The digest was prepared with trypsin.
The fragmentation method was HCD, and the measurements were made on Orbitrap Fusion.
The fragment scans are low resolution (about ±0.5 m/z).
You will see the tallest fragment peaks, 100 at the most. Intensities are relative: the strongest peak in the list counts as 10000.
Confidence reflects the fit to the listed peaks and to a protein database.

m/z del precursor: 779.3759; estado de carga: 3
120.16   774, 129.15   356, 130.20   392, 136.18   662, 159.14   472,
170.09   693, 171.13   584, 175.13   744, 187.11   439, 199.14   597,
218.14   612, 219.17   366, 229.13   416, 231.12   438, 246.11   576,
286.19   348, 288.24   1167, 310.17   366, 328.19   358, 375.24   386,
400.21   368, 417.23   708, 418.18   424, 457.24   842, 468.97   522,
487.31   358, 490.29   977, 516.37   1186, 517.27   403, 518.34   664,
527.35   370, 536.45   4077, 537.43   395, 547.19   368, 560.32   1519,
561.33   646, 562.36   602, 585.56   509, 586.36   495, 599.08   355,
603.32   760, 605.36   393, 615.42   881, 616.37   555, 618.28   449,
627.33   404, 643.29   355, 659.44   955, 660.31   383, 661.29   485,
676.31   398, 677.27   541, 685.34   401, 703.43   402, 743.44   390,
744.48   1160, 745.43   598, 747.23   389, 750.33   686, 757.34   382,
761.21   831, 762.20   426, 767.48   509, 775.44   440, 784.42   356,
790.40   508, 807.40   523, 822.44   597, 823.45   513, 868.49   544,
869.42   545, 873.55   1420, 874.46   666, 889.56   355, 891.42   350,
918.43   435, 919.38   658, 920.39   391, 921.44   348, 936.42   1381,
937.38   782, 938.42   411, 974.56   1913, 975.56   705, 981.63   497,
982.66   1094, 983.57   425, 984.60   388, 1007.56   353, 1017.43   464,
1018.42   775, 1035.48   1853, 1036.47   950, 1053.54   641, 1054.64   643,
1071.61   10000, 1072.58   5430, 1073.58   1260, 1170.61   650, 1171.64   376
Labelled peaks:
175.13: y(1) +R
288.24: y(2) +I
417.23: y(3) +E
516.37: y(4) +V
615.42: y(5) +V
744.48: y(6) +E
873.55: y(7) +E
974.56: y(8) +T
1071.61: y(9) +P
536.45: y(9) 2+
1170.61: y(10) +V
981.63: y(17) 2+
246.11: b(2) +NM
375.24: b(3) +E
490.29: b(4) +D
603.32: b(5) +L
750.33: b(6) +F
807.40: b(7) +G
936.42: b(8) +E
1035.48: b(9) +V
400.21: y(3)-NH3
229.13: b(2)-NH3
918.43: b(8)-H2O
919.38: b(8)-NH3
1017.43: b(9)-H2O
1018.42: b(9)-NH3
218.14: a(2)
120.16: Imm-F
517.27: y(4) isotope
745.43: y(6) isotope
874.46: y(7) isotope
920.39: b(8)-NH3 isotope
937.38: b(8) isotope
975.56: y(8) isotope
1036.47: b(9) isotope
1072.58: y(9) isotope
1171.64: y(10) isotope
Peptide: NMEDLFGEVMVPTEEVVEIR, probability 0.99
Modified residues: none | Theoretical neutral mass: 2335.1076 Da | Intensity explained: 59% | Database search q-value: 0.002 | Precursor neutral mass: 2335.106 Da